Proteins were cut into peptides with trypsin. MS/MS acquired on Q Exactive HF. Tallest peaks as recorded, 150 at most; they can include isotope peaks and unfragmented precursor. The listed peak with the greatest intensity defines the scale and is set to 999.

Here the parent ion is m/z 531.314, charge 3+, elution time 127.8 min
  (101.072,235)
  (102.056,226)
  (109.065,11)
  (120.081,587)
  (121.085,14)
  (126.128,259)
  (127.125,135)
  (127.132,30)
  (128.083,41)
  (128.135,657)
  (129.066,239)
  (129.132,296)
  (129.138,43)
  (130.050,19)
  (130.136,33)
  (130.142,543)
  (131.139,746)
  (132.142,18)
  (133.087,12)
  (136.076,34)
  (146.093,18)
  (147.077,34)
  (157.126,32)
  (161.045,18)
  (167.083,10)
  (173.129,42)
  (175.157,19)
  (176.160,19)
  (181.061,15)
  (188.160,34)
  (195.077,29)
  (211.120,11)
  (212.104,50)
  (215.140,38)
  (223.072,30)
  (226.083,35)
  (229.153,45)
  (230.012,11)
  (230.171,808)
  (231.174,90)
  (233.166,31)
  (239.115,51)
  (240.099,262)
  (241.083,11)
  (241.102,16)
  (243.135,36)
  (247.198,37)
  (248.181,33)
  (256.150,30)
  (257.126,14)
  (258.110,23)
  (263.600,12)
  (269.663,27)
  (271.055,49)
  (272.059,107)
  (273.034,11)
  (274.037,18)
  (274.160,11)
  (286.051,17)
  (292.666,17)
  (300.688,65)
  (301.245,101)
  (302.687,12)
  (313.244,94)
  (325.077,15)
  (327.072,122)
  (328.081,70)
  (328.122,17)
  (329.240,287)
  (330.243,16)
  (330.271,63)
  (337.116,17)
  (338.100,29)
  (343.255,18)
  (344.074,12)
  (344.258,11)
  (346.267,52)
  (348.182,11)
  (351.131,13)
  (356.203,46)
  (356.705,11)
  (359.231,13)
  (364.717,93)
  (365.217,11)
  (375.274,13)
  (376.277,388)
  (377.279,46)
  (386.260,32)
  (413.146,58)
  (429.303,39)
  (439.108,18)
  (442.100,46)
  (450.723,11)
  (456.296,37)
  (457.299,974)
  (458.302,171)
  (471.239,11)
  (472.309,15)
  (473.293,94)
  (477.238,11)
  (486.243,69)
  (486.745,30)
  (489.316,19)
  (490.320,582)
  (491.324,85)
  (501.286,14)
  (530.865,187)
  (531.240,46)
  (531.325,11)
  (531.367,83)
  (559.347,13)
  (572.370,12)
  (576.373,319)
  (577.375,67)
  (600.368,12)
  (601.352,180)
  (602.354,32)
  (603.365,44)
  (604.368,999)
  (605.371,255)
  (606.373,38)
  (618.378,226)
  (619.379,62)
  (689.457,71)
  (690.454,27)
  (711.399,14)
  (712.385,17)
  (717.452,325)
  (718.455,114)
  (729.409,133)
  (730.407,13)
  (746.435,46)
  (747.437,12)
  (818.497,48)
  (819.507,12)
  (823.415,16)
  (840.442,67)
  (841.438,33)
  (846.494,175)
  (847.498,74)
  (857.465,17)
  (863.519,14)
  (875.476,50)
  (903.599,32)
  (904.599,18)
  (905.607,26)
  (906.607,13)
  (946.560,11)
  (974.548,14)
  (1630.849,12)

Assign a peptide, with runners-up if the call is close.
[+229.1629]-VQFLEQQNK[+229.1629] [confident]

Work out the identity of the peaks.
101.072 → imm Q
102.056 → imm E
120.081 → imm F
121.085 → imm F 13C
126.128 → reporter
127.125 → reporter
127.132 → reporter
128.135 → reporter
129.132 → reporter
129.138 → reporter
130.136 → reporter
130.142 → reporter
131.139 → reporter
132.142 → reporter 13C
215.140 → internal LE-28
230.171 → intact tag
231.174 → intact tag 13C
240.099 → internal EQ-18
241.102 → internal EQ-18 13C
243.135 → internal LE
257.126 → internal QQ
258.110 → internal EQ
301.245 → a1
329.240 → b1
330.243 → b1 13C
376.277 → y1
377.279 → y1 13C
429.303 → a2
457.299 → b2
458.302 → b2 13C
472.309 → y2-18
473.293 → y2-17
490.320 → y2
491.324 → y2 13C
576.373 → a3
577.375 → a3 13C
600.368 → y3-18
601.352 → y3-17
602.354 → y3-17 13C
604.368 → b3
605.371 → b3 13C
606.373 → b3 13C2
618.378 → y3
619.379 → y3 13C
689.457 → a4
717.452 → b4
718.455 → b4 13C
729.409 → y4-17
730.407 → y4-17 13C
746.435 → y4
747.437 → y4 13C
818.497 → a5
819.507 → a5 13C
846.494 → b5
847.498 → b5 13C
857.465 → y5-18
875.476 → y5
946.560 → a6
974.548 → b6